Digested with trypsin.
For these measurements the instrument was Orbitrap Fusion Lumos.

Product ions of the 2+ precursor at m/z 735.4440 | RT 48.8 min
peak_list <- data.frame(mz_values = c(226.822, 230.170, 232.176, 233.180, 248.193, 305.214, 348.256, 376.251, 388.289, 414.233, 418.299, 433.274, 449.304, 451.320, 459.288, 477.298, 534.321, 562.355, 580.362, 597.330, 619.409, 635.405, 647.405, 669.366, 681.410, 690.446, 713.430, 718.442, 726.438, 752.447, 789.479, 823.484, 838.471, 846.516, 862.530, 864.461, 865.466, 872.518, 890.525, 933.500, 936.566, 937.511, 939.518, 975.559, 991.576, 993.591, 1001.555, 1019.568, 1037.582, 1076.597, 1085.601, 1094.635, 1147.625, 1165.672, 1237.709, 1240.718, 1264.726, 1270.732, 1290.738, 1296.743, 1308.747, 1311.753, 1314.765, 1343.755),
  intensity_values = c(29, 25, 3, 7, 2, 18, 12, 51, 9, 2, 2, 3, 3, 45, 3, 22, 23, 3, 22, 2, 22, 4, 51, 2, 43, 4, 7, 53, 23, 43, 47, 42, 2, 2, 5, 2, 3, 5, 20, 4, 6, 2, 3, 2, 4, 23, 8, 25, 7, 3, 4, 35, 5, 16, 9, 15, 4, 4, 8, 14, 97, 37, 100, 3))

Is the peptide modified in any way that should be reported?
Yes, this peptide carries a TMTpro tag on the N-terminus and a TMTpro tag on K9.

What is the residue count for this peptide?
9 residues long.

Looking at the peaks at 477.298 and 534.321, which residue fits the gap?
Observed difference: 57.023. Matching residue: glycine (G). Residue mass: 57.021.

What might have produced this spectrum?
[TMTpro]-ATGLAATEK[TMTpro] (secure)

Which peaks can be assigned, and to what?
718.442 [b5], 647.405 [b4], 376.251 [b1], 789.479 [b6], 451.320 [y1], 681.410 [y3], 752.447 [y4], 823.484 [y5], 1094.635 [y8], 1019.568 [b8], 726.438 [prec-H2O^2+], 993.591 [y7], 534.321 [b3], 477.298 [b2], 580.362 [y2], 619.409 [a4], 890.525 [b7], 305.214 [cleaved tag], 348.256 [a1], 1001.555 [b8-H2O], 936.566 [y6], 872.518 [b7-H2O], 862.530 [a7], 991.576 [a8], 690.446 [a5], 459.288 [b2-H2O], 449.304 [a2], 562.355 [y2-H2O]

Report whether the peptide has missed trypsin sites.
The peptide contains none.

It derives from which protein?
Phenylalanine--tRNA ligase beta subunit (pheT, Q6MMJ1), residues 537 to 545.

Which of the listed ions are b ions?
b1, b2, b3, b4, b5, b6, b7 and b8.